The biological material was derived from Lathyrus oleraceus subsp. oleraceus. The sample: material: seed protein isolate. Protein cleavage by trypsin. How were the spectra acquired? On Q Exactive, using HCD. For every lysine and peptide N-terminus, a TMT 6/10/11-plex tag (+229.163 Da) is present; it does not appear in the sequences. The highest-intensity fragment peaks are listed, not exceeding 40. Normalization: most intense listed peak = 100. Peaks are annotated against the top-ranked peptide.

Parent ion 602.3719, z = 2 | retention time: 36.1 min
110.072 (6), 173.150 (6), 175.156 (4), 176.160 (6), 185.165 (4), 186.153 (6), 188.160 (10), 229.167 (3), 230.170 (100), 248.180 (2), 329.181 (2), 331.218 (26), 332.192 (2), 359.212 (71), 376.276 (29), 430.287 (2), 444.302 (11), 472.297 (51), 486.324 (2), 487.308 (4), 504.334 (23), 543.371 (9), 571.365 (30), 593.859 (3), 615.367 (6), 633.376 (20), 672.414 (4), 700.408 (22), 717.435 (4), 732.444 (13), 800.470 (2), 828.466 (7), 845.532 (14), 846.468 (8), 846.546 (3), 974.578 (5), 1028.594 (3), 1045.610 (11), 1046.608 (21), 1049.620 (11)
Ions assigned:
376.276  y1 +K
504.334  y3 +AG
633.376  y4 +Q[Deamidated]
732.444  y5 +V
845.532  y6 +L
359.212  b1 +E
472.297  b2 +L
571.365  b3 +V
700.408  b4 +Q[Deamidated]
828.466  b6 +AG
486.324  y3-H2O
487.308  y3-NH3
615.367  y4-H2O
331.218  a1
444.302  a2
543.371  a3
672.414  a4
800.470  a6
593.859  prec-NH3^2
230.170  intact tag
First choice: ELVQ[Deamidated]AGK [99%]
Modifications: deamidation on Q4; Monoisotopic mass: 1202.7276 Da; From protein: Transaldolase (KIW84_036279, A0A9D5B6T3); Position in protein: 139-145; Order not shown by the fragments: A5-G6